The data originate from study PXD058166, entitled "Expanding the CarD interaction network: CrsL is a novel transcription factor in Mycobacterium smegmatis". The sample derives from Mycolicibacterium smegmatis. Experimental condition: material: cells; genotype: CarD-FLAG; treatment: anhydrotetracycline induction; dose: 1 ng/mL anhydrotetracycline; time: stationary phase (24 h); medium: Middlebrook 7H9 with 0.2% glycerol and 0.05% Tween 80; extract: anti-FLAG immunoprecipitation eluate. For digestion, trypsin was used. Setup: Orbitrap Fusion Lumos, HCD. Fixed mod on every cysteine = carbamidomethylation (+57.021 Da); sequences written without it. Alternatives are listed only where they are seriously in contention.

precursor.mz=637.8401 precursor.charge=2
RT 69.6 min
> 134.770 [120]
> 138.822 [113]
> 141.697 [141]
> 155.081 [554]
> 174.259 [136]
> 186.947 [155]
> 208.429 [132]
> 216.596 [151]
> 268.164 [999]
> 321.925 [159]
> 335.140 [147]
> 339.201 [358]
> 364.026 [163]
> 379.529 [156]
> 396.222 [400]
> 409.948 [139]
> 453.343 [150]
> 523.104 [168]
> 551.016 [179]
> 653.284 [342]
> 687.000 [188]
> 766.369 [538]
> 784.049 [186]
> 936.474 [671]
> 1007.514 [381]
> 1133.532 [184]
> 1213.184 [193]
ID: (+26.02)-AGLAGLLDEFSR (confidence 90%)
Modifications: an acetaldehyde adduct on the N-terminus
Calculated monoisotopic mass: 1273.6667 Da
Matched intensity: 59%
Backbone bonds with an ion: 6 of 11
Species: Mycolicibacterium smegmatis
Neutral mass: 1273.666 Da
Order not fixed by the main ion series: A1-G2, D8-R12
What each peak is: 653.28 = y5, 766.37 = y6, 936.47 = y8, 1007.51 = y9, 155.08 = b2, 268.16 = b3, 339.20 = b4, 396.22 = b5